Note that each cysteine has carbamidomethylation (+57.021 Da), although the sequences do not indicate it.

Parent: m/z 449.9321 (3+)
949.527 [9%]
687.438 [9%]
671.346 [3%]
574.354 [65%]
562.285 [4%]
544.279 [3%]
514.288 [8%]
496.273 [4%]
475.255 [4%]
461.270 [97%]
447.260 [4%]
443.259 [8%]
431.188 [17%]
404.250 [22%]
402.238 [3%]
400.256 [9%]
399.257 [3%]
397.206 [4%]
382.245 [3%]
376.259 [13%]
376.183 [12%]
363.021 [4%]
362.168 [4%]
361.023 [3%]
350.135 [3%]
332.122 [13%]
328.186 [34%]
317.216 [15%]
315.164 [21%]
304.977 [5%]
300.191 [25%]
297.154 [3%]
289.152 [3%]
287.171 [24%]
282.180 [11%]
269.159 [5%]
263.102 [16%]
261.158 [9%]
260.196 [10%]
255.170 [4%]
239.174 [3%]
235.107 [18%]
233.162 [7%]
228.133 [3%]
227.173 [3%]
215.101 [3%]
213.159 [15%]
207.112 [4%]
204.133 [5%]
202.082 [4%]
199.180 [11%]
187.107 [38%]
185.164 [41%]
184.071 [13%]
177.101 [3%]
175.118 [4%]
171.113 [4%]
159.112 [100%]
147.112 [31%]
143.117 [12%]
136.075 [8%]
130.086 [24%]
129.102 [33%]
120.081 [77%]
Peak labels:
159.112 y3++
461.270 y5
120.081 F immonium
574.354 y6
185.164 internal VL-CO
187.107 b2
328.186 internal LVD
129.102 y1-H2O
147.112 y1
300.191 b3
130.086 y1-NH3
404.250 y4
315.164 internal IGSG
235.107 internal DF-CO
263.102 internal DF
317.216 y3
213.159 internal VL
184.071 internal GSG-H2O
376.183 internal DFL
143.117 internal IG-CO
282.180 b3-H2O
199.180 internal LI-CO
260.196 y2
949.527 y9
687.438 y7
261.158 internal FL
443.259 y5-H2O
514.288 b5
233.162 internal FL-CO
171.113 internal IG
496.273 b5-H2O
202.082 internal GSG
475.255 internal LVDF
362.168 internal VDF
399.257 b4
215.101 internal VD
227.173 internal LI
Peptide: SVLVDFLIGSGLK
Conf.: 0.99
Could also be: none
Modifications: none
Formula: C63H106N14O18
Explained intensity: 83%
Cleavages seen: 11 of 12
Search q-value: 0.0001
Taxon: Mus musculus
Order not shown by the fragments: S1-V2

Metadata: Sample species: Mus musculus. Recorded for this sample: material: male germ cells; fraction: fraction 5. Digestion: trypsin. For these measurements the instrument was Q Exactive HF and fragmentation was done by HCD.